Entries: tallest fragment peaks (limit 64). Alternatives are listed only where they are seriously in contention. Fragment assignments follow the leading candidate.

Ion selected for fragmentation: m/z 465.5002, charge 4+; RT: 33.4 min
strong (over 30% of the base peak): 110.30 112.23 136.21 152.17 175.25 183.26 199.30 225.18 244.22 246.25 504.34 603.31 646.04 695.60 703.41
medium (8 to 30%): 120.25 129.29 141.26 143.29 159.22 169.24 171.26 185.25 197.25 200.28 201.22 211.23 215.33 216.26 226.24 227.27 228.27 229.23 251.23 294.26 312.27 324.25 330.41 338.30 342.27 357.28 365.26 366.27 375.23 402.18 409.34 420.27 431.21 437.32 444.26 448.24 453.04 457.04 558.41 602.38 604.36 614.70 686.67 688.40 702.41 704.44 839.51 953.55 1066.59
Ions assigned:
ion	m/z
Imm-H	110.30
y1	175.25
y2-NH3	229.23
y2	246.25
b3	357.28
y3	375.23
y4	504.34
y10(2+)	602.38
y5	603.31
y5+i	604.36
y11(2+)	646.04
y12(2+)	695.60
y6	702.41
y7	839.51
y8	953.55
y9	1066.59
Hits:
* LNEIVSHLNHVVEEAR - 99%
Elemental formula: C80H131N25O26
Explained intensity: 32%
Species: Escherichia coli
Measured neutral mass: 1857.972 Da
Order not fixed by the main ion series: L1-E3

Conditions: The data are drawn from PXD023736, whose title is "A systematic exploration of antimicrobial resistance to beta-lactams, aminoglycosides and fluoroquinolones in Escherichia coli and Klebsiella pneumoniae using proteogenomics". Biological source: Escherichia coli. Recorded for this sample: material: cell pellet; medium: Mueller-Hinton II broth; time: overnight culture. Digest: trypsin. Fragmentation: HCD; instrument: Orbitrap Fusion Lumos. Low-resolution MS/MS; allow 0.5 m/z on fragment masses.